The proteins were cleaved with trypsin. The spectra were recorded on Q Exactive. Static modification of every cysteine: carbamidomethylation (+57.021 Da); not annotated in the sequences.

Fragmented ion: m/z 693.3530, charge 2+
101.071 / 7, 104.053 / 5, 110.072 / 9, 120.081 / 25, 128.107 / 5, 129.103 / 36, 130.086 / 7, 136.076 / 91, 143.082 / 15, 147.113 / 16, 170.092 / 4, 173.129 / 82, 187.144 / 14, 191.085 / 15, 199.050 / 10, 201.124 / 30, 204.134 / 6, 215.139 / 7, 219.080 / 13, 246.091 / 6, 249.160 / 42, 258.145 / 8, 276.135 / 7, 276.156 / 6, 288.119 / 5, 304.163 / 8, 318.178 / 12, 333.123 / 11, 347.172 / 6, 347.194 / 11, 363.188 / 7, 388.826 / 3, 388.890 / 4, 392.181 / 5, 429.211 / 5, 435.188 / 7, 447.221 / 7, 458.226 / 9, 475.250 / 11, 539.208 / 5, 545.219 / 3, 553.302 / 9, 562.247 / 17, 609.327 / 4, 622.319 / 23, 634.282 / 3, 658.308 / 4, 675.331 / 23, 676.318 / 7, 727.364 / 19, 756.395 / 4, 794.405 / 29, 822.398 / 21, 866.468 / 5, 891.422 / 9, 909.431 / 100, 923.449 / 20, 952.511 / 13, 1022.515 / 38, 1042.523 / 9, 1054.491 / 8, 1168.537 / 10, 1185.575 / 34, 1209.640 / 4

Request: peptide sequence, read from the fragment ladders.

In neutral form, the 2+ precursor at m/z 693.3530 has a mass of 1384.691 Da.

y series, read from the C-terminus, beginning at water plus a proton (19.018):
y1 147.113: +128.095 = K
y2 276.156: +129.043 = E
y3 347.194: +71.038 = A
y4 475.250: +128.056 = Q
y5 622.319: +147.069 = F
y7 794.405: +172.086 = a gap (could be A + T, in either order)
y8 909.431: +115.026 = D
y9 1022.515: +113.084 = L/I
y10 1185.575: +163.060 = Y
Delta (MH+ - last y): 200.12 = a gap (could be L/I + S, or T + V, in either order)

Result: <200.12>YLD<172.086>FQAEK, incomplete where a mass is shown. L stands for leucine or isoleucine, which have the same mass.

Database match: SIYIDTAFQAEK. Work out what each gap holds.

SI accounts for the 200.12 gap (calc. 200.116).
TA accounts for the 172.086 gap (calc. 172.085).
Peptide mass: 1384.687 Da (calculated).

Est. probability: 0.99
Fragment matches:
  101.07 imm. Q
  120.08 imm. F
  129.10 y1-H2O
  130.09 y1-NH3
  136.08 imm. Y
  147.11 y1
  173.13 a2
  201.12 b2
  258.15 y2-H2O
  276.14 FQ internal
  276.16 y2
  288.12 DTA internal
  347.17 AFQ internal
  347.19 y3
  392.18 YID internal
  435.19 DTAF internal
  458.23 y4-NH3
  475.25 y4
  622.32 y5
  675.33 b6-H2O
  794.41 y7
  891.42 y8-H2O
  909.43 y8
  1022.52 y9
  1185.58 y10
Probable second peptide in the scan: SMNMTFLDENGK, charge 2, m/z 693.81; its peaks: y2 204.13, b2 219.08, y3 318.18, b3 333.12, y4 447.22, y5 562.25, y7 822.40, y8 923.45, y9 1054.49, y10 1168.54